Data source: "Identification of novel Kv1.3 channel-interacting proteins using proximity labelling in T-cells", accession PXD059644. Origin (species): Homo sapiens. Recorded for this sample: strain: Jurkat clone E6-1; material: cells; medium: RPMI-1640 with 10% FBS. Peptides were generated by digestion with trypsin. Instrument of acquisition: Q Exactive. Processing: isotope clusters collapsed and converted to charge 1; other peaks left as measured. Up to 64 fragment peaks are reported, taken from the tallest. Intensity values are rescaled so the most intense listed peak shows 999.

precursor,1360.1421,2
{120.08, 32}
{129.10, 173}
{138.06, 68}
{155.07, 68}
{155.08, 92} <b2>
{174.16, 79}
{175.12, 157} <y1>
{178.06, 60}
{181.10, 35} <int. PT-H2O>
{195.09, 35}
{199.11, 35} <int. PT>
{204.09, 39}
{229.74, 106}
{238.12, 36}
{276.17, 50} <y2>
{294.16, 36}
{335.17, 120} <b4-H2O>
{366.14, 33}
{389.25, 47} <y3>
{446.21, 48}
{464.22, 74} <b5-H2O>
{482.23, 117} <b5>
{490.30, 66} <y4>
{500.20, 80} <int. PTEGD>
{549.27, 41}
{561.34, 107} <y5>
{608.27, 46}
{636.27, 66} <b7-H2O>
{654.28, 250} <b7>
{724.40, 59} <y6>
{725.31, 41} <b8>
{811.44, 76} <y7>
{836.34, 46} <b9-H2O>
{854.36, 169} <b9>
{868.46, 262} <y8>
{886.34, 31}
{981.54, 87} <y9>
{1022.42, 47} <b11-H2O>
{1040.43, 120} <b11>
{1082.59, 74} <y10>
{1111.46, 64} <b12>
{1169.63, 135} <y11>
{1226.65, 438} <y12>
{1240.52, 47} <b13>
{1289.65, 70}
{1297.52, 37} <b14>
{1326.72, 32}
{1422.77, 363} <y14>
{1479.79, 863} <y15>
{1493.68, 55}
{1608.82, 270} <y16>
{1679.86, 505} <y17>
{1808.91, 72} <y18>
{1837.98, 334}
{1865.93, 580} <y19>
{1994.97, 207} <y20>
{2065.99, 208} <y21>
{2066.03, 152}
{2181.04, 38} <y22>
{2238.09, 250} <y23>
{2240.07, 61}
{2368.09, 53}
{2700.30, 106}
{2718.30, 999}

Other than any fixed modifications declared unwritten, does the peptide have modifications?
No, there is none to report.

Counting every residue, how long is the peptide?
The peptide has 28 residues.

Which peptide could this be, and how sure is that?
PGPTEGDAEGEAEGPVGSTLGSYATLTR
Match confidence: near certain, 99%

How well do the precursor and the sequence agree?
Theoretical m/z 1360.1383; mass error +2.8 ppm.

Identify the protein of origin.
Caskin-2 (CASKIN2, Q8WXE0), residues 804 to 831.

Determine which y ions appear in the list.
y1, y2, y3, y4, y5, y6, y7, y8, y9, y10, y11, y12, y14, y15, y16, y17, y18, y19, y20, y21, y22 and y23.

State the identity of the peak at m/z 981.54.
m/z 981.54, ion y9, the last 9 residues (LGSYATLTR), charge 1+.